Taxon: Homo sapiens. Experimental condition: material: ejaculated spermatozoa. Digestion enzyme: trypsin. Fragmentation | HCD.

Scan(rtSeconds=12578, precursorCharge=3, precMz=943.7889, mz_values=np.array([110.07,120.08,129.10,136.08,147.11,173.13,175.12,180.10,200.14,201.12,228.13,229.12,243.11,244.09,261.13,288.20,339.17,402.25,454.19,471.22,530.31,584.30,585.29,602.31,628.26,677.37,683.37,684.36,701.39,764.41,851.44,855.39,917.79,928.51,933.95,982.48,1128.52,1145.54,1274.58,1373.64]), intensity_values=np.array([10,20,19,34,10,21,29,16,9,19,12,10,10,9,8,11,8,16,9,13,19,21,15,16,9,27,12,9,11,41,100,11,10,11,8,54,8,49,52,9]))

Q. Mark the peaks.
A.
175.12  y1 +R
288.20  y2 +I
402.25  y3 +N
530.31  y4 +Q
677.37  y5 +F
764.41  y6 +S
851.44  y7 +S
982.48  y8 +M
1145.54  y9 +Y
1274.58  y10 +E
1373.64  y11 +V
201.12  b2 +SL
602.31  b6
701.39  b7 +V
928.51  b9 +NI
1128.52  y9-NH3
471.22  b5-H2O
584.30  b6-H2O
585.29  b6-NH3
683.37  b7-H2O
173.13  a2
200.14  int. NL-CO
228.13  int. NL
229.12  int. ID
243.11  int. QN
244.09  int. DQ
120.08  imm F
136.08  imm Y

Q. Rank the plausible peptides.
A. SLSSNLVNIDQNGNVEYMSSFQNIR
Match confidence: very high

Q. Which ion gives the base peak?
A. The ion at m/z 851.44 is y7, corresponding to the last 7 residues (SSFQNIR), charge 1+.

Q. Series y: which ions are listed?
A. y1, y2, y3, y4, y5, y6, y7, y8, y9, y10 and y11.

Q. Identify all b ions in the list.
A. b2, b6, b7 and b9.